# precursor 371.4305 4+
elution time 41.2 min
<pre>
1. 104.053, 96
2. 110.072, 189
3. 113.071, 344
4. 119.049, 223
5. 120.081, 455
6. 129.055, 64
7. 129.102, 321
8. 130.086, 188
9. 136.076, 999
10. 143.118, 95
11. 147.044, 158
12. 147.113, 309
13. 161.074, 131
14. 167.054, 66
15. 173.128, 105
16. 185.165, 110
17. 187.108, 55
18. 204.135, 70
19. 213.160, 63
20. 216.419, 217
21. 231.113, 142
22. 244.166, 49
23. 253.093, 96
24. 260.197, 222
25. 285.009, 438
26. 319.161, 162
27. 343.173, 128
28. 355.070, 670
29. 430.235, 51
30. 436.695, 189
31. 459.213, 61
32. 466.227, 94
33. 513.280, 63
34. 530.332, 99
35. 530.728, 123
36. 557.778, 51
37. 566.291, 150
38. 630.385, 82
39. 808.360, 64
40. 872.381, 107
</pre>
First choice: YGMFRQGMHDLK - highly likely, 90%
Molecular formula: C65H99N19O17S2
Calculated monoisotopic mass: 1481.6908 Da
Intensity explained: 41%
Bond coverage: 3 of 11
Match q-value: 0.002
Protein match: Phosphatidylinositol 3-kinase catalytic subunit type 3 (Pik3c3, Q6PF93)
Organism: Mus musculus
Neutral mass: 1481.693 Da
Fragment ions:
mz,ion
104.053,imm(M)
110.072,imm(H)
120.081,imm(F)
129.102,y1-H2O
130.086,y1-NH3
136.076,imm(Y)
147.113,y1
260.197,y2
557.778,y9-NH3++
566.291,y9++

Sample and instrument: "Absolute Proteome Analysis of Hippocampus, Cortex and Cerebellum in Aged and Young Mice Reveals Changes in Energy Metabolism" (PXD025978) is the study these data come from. This sample is of Mus musculus origin. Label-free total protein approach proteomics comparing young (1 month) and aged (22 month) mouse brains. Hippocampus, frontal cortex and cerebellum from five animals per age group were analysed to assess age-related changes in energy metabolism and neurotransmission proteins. Recorded for this sample: strain: C57BL/10J; extract: SDS lysate, MED FASP LysC and trypsin digest. Proteolysis was carried out with trypsin. Mass spectrometer: Q Exactive HF. Fragmentation method: HCD.